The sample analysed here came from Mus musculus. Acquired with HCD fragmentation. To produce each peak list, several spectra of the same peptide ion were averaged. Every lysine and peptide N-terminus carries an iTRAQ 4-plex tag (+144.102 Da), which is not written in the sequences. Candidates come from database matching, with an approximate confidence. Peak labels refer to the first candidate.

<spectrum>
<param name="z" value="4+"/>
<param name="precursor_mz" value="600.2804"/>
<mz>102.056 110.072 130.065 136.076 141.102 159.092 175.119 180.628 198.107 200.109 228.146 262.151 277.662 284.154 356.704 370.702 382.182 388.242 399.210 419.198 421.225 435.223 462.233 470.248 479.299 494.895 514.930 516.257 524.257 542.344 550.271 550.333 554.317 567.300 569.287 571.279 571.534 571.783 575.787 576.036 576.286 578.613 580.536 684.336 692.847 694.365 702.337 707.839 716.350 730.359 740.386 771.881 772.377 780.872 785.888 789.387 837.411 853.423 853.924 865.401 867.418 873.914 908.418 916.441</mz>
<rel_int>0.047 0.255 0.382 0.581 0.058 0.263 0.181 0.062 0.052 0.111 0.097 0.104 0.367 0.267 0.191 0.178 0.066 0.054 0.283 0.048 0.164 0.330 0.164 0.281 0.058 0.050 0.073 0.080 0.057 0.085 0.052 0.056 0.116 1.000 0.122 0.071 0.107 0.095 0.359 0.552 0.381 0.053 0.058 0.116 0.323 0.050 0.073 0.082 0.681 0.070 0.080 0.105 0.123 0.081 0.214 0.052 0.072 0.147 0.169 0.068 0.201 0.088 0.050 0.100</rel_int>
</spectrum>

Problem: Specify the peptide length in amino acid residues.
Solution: Its length is 17 residues.

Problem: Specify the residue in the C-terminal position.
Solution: Residue: arginine (R).

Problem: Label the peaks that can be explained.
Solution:
- y1 +R, 175.12
- y2 +S, 262.15
- y3 +H, 399.21
- y3^2, 200.11
- y4 +A, 470.25
- y5 +P, 567.30
- y5^2, 284.15
- y6 +Y, 730.36
- y7 +W, 916.44
- y11^2, 716.35
- y12^2 +E, 780.87
- y13^2 +W, 873.91
- b2 +RS, 388.24
- b10^3, 494.90
- y3-NH3, 382.18
- y5-NH3, 550.27
- y11-NH3^2, 707.84
- y13-NH3^2, 865.40
- y14-H3PO4^2, 908.42
- b4-H3PO4, 554.32
- b4-H3PO4^2, 277.66
- b5-H3PO4^2, 370.70
- b6-H3PO4^2, 435.22
- b10-H3PO4^2, 692.85
- b11-H3PO4^2, 785.89
- b12-H3PO4^2, 867.42
- precursor-H3PO4^4, 575.79
- internal FRD, 419.20
- internal PFRD, 516.26
- internal PFRDW, 702.34
- E immonium, 102.06
- H immonium, 110.07
- Y immonium, 136.08
- W immonium, 159.09
- precursor-H3PO4^4 iso1, 576.04
- precursor-H3PO4^4 iso2, 576.29

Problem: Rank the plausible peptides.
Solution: RSPS[Phospho]WEPFRDWYPAHSR
Posterior probability: 95%